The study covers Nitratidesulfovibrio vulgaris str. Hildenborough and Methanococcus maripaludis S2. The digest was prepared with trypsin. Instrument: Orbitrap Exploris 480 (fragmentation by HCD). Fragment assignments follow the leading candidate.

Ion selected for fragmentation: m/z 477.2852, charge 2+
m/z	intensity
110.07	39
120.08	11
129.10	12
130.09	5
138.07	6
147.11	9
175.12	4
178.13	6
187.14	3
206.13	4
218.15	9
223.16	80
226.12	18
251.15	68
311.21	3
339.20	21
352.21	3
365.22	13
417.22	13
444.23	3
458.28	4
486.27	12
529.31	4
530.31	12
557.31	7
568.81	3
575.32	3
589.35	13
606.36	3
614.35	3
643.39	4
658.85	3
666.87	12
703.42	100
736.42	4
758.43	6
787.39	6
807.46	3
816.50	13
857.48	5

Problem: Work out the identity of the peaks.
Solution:
703.42,y6
223.16,a2
251.15,b2
110.07,imm. H
339.20,int(LPQ)
226.12,int(PQ)
589.35,b5
816.50,y7
365.22,y3
486.27,int(PQIF)
129.10,y1-H2O
120.08,imm. F
218.15,y2
147.11,y1
557.31,int(PQIFA)
130.09,y1-NH3
736.42,b6
606.36,y5
352.21,y6++
807.46,b7

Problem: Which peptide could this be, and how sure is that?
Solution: HLPQIFAK, 99%
Likely also present: LSDKEVDILQNR, 3+, precursor 477.26. Ions: y1 175.12, y3 417.22, y4 530.31, y5 643.39, b7 787.39, y7 857.48